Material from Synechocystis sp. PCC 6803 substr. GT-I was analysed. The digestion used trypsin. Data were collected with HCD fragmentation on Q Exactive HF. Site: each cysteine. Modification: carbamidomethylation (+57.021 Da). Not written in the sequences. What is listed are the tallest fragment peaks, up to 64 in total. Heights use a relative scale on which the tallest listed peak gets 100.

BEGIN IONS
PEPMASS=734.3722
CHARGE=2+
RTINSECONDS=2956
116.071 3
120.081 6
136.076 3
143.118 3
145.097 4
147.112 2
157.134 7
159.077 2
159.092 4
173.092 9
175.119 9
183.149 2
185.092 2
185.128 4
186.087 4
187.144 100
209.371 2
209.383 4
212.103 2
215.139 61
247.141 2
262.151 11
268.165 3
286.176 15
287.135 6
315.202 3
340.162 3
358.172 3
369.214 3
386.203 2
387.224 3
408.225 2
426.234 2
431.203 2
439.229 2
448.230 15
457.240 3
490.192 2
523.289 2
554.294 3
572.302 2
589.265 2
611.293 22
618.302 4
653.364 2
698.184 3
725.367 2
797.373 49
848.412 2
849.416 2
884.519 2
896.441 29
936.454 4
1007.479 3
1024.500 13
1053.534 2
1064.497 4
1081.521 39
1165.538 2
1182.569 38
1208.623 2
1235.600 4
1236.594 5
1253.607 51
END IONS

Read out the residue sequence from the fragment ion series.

The neutral mass of the precursor (m/z 734.3722, 2+) is 1466.730 Da.

From a start of water plus a proton (19.018), the y ions read from the C-terminal end:
y1 175.119: +156.101 = R
y2 262.151: +87.032 = S
y3 448.230: +186.079 = W
y4 611.293: +163.063 = Y
y5 797.373: +186.080 = W
y6 896.441: +99.068 = V
y7 1024.500: +128.059 = Q
y8 1081.521: +57.021 = G
y9 1182.569: +101.048 = T
y10 1253.607: +71.038 = A
Step from the final y ion to the whole peptide (MH+): 214.13 = a gap consistent with L/I + T

b ladder from the N-terminus, baseline proton = 1.007:
b2 215.139: +214.132 = a gap consistent with L/I + T
b3 286.176: +71.037 = A
b4 387.224: +101.048 = T
b6 572.302: +185.078 = a gap consistent with A + N, or G + Q

Together the steps give [gap 214.132]ATGQVWYWSR, with each open stretch written as its mass.

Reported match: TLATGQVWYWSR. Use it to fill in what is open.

The gap of 214.132 is TL, calculated 214.132.
Its calculated mass is 1466.731 Da, and the precursor gives 1466.730.

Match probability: 99%
Labelled peaks:
| m/z | ion |
|---|---|
| 187.144 | a2 |
| 215.139 | b2 |
| 1253.607 | y10 |
| 797.373 | y5 |
| 1081.521 | y8 |
| 1182.569 | y9 |
| 896.441 | y6 |
| 611.293 | y4 |
| 286.176 | b3 |
| 448.230 | y3 |
| 1024.500 | y7 |
| 262.151 | y2 |
| 173.092 | int. AT |
| 175.119 | y1 |
| 157.134 | int. LA-CO |
| 287.135 | int. TGQ |
| 1236.594 | y10-H2O isotope |
| 1235.600 | y10-H2O |
| 185.128 | int. LA |
| 159.092 | immonium W |
| 186.087 | int. GQ |
| 145.097 | int. AT-CO |
| 618.302 | y10-H2O(2+) |
| 1064.497 | y8-NH3 |
| 358.172 | int. ATGQ |
| 554.294 | b6-H2O |
| 136.076 | immonium Y |
| 268.165 | b3-H2O |
| 369.214 | b4-H2O |
| 1007.479 | y7-NH3 |
| 387.224 | b4 |
| 653.364 | b7-H2O |
| 725.367 | parent-H2O(2+) |
| 386.203 | int. TGQV |
| 572.302 | b6 |
| 1165.538 | y9-NH3 |
| 159.077 | int. TG |
| 426.234 | b5-H2O |
| 431.203 | y3-NH3 |